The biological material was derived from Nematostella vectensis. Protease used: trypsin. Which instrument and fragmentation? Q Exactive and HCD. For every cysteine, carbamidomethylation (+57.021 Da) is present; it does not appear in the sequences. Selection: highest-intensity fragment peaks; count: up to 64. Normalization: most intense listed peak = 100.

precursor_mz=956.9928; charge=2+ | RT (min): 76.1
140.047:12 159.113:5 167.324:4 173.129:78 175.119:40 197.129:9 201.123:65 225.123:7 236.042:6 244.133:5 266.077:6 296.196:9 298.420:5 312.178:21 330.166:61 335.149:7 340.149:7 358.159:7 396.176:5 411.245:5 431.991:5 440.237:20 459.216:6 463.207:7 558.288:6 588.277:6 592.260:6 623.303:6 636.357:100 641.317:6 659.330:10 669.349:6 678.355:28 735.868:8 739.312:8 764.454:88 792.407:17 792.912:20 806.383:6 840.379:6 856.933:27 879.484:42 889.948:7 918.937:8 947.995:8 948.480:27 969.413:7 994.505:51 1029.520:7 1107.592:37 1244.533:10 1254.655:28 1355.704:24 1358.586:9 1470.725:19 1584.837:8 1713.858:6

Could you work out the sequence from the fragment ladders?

Precursor at m/z 956.9928 and 2+, hence neutral mass 1911.971 Da.

y series from the C-terminal end, starting value H2O + H+ (19.018):
y1 175.119: +156.101 = R
y2 312.178: +137.059 = H
y3 440.237: +128.059 = Q
y5 636.357: +196.120 = a gap that could be P + V
y6 764.454: +128.097 = K
y7 879.484: +115.030 = D
y8 994.505: +115.021 = D
y9 1107.592: +113.087 = L/I
y10 1254.655: +147.063 = F
y11 1355.704: +101.049 = T
y12 1470.725: +115.021 = D
What remains between the final y ion and the whole peptide (MH+)? 442.25 = a stretch that the mass alone does not identify

From a start of one proton (1.007), the b ions read from the N-terminal end:
b2 201.123: +200.116 = a gap that could be L/I + S, or T + V
b3 330.166: +129.043 = E
b? 659.330: +329.164 = a stretch that the mass alone does not identify
b? 806.383: +147.053 = F

From b 330.166, y 1470.725 and the neutral mass: 113.09 = L/I

These singly charged ions give only part of the sequence: (200.116 Da)ELDTFLDDK(196.120 Da)QHR. L stands for leucine or isoleucine, which have the same mass.

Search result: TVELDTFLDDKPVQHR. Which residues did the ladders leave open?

Gap 200.116 -> TV (200.116)
Gap 196.120 -> PV (196.121)
Its calculated mass is 1911.969 Da, and the precursor gives 1911.971.

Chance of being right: 99%
Assigned peaks:
* 636.357 = y5
* 764.454 = y6
* 173.129 = a2
* 201.123 = b2
* 330.166 = b3
* 994.505 = y8
* 879.484 = y7
* 175.119 = y1
* 1107.592 = y9
* 678.355 = y11(2+)
* 1254.655 = y10
* 948.480 = prec-NH3(2+)
* 856.933 = y14(2+)
* 1355.704 = y11
* 312.178 = y2
* 792.912 = y13(2+) M+1
* 440.237 = y3
* 1470.725 = y12
* 792.407 = y13(2+)
* 659.330 = b6
* 197.129 = int. PV
* 947.995 = prec-H2O(2+)
* 735.868 = y12(2+)
* 358.159 = int. ELD
* 340.149 = int. ELD-H2O
* 806.383 = b7
* 669.349 = y11-H2O(2+)
* 641.317 = b6-H2O